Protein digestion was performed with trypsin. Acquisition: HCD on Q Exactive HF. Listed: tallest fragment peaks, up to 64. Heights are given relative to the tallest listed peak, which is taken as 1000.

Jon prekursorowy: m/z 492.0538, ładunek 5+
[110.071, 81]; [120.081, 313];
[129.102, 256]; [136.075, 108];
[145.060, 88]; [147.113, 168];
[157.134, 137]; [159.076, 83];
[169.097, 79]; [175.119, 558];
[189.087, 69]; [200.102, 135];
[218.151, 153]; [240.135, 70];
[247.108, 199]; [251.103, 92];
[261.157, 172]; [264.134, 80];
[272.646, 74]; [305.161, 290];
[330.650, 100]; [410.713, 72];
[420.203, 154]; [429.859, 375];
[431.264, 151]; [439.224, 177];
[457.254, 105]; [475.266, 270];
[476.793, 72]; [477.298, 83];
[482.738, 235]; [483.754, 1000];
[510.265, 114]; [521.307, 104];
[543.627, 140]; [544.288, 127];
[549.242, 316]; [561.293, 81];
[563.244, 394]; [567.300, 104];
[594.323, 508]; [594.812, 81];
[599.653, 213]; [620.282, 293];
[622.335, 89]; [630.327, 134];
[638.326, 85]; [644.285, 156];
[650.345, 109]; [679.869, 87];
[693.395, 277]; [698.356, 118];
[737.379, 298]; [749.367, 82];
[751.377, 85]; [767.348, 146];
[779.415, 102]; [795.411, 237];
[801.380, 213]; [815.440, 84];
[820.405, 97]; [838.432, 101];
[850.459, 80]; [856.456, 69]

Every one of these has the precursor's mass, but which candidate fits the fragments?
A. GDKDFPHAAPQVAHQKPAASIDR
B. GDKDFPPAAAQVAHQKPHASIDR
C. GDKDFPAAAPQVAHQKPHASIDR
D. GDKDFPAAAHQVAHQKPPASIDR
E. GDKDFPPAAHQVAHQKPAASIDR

Answer: B (GDKDFPPAAAQVAHQKPHASIDR). b and y ions with a match: 5 for A, 14 for B, 10 for C, 5 for D and 9 for E.

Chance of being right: 99%
Ion assignments: {"110.071": "Imm-H", "120.081": "Imm-F", "145.060": "a2", "175.119": "y1", "240.135": "internal PAA", "330.650": "b6++", "543.627": "y15+++", "561.293": "y5", "563.244": "b5", "567.300": "y16+++", "594.812": "y10++", "599.653": "y17+++", "630.327": "y11++", "679.869": "y12++", "698.356": "y6", "779.415": "y14++", "795.411": "y7", "850.459": "y16++"}
Probably co-isolated: SGTSEFLNK, charge 2, m/z 491.74; its peaks: y1 147.113, y4 521.307, y5 650.345, y6 737.379, y7 838.432